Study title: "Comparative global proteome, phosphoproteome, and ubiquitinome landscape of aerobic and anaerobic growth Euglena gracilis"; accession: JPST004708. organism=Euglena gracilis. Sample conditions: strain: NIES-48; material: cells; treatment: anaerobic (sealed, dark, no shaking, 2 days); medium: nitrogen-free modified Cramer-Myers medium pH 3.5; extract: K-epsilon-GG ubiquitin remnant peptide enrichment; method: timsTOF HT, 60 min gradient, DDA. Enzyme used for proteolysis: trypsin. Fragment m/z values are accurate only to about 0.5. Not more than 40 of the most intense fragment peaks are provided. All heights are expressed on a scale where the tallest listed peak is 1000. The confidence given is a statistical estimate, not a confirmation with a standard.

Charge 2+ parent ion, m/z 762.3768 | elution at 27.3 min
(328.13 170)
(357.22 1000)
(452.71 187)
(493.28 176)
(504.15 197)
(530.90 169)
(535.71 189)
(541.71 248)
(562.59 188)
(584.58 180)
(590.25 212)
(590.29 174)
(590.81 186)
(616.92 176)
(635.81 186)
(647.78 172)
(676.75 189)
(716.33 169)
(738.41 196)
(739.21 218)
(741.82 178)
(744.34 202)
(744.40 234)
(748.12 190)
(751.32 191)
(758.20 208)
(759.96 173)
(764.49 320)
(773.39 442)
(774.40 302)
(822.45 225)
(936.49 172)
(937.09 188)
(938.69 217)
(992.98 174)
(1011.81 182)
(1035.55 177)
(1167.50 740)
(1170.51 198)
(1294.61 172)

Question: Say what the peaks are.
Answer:
328.13 b4-NH3
357.22 y3
590.25 y10++
647.78 y11++
751.32 b7
773.39 y7
936.49 y8
1167.50 b11
1294.61 y11

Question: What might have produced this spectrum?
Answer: GTADRSYPGFDPLK (99%)

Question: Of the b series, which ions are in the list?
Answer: b7 and b11.

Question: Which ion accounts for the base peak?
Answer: You are looking at y3 at m/z 357.22, which corresponds to the last 3 residues (PLK), charge 1+.

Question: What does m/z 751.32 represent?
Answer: m/z 751.32 represents b7, namely the first 7 residues (GTADRSY), charge 1+.

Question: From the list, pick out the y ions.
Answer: y3, y7, y8, y10 and y11.